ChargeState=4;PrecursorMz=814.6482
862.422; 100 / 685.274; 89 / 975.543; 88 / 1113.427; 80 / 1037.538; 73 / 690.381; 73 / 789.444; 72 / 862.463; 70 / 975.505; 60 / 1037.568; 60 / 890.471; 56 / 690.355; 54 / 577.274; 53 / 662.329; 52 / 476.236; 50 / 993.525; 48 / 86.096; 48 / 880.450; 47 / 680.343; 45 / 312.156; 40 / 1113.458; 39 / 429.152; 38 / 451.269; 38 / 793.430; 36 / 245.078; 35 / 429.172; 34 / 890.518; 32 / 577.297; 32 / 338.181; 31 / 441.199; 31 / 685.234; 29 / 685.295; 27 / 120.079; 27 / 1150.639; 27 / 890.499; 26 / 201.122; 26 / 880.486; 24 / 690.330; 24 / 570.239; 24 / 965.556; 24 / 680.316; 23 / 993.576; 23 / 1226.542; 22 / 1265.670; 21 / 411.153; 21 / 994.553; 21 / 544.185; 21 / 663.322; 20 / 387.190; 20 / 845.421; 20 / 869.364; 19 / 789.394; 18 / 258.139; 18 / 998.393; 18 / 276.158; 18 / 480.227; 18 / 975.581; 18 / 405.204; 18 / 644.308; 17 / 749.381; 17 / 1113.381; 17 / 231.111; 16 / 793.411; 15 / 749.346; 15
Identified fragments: 975.543 b9-18, 1037.538 y9, 789.444 y7, 890.471 y8, 690.355 y6, 577.274 y5, 662.329 b6-18, 476.236 y4, 993.525 b9, 86.096 imm. L/I, 880.450 b8, 680.343 b6, 312.156 int PVD, 451.269 b4, 245.078 int DE, 338.181 b3, 441.199 int PVDE, 120.079 imm. F, 1150.639 y10, 201.122 b2, 570.239 int PVDEE, 1265.670 y11, 663.322 b6-17, 387.190 y3-18, 276.158 y2, 405.204 y3, 793.411 b7
Sequence: ISHLNDLSIPVDEEDPSEDIFTVLTAEEK
Assignment confidence: 99%
Mods: none; Molecular formula: C142H223N33O54; Theoretical neutral mass: 3254.5718 Da; Mass error: -2.5 ppm; Cleavages seen: 17 of 28; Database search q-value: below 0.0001; Protein's organism: Homo sapiens; Observed mass: 3254.564 Da; Order not fixed by the main ion series: I1-S2, N5-D6, P10-E18, E28-K29

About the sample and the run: The biological material was derived from Homo sapiens. Sample details: material: induced pluripotent stem cells; strain: 32R1-P32. Enzymatic digestion was performed using trypsin. Which instrument? TripleTOF 5600.